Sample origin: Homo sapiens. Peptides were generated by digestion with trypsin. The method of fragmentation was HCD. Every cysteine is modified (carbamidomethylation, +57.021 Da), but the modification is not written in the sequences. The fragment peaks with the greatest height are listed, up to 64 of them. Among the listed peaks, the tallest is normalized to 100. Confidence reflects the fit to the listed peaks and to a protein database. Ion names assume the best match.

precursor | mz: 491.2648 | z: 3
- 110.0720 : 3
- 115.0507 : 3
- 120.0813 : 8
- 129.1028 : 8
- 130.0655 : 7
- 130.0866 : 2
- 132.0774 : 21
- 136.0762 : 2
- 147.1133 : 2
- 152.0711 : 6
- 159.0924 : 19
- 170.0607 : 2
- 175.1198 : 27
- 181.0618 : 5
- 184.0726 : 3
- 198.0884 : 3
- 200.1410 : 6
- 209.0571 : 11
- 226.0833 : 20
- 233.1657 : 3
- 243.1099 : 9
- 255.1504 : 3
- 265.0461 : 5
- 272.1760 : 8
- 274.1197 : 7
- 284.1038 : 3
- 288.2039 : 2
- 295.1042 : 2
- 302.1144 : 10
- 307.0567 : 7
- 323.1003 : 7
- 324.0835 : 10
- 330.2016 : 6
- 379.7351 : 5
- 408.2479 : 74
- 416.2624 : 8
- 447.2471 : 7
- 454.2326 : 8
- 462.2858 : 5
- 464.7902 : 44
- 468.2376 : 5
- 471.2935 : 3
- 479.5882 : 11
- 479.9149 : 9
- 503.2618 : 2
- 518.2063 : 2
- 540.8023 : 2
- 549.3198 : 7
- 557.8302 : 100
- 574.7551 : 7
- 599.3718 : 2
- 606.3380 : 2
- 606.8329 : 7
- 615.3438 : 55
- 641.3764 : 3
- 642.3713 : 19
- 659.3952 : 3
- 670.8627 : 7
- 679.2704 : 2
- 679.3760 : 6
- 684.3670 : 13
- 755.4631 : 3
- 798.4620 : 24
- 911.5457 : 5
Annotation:
ion	m/z
y9++	557.8302
y7++	408.2479
y10++	615.3438
y8++	464.7902
y1	175.1198
y7-NH3	798.4620
b2-NH3	226.0833
y5-NH3	642.3713
imm. W	159.0924
DW internal	302.1144
b2	243.1099
y3	416.2624
y9-NH3++	549.3198
DW-CO internal	274.1197
y10-NH3++	606.8329
y11-NH3++	670.8627
y11++	679.3760
y5++	330.2016
y8-NH3	911.5457
y6++	379.7351
y5	659.3952
y10-H2O++	606.3380
y2	288.2039
Best match: NQDWLGVSRQLR
Chance of being right: 0.99
PTMs: none | Calculated mass: 1470.7692 Da | Explained intensity: 67% | Cleavages seen: 10 of 11 | Protein: Melanocyte protein PMEL (PMEL, P40967) | Observed mass: 1470.773 Da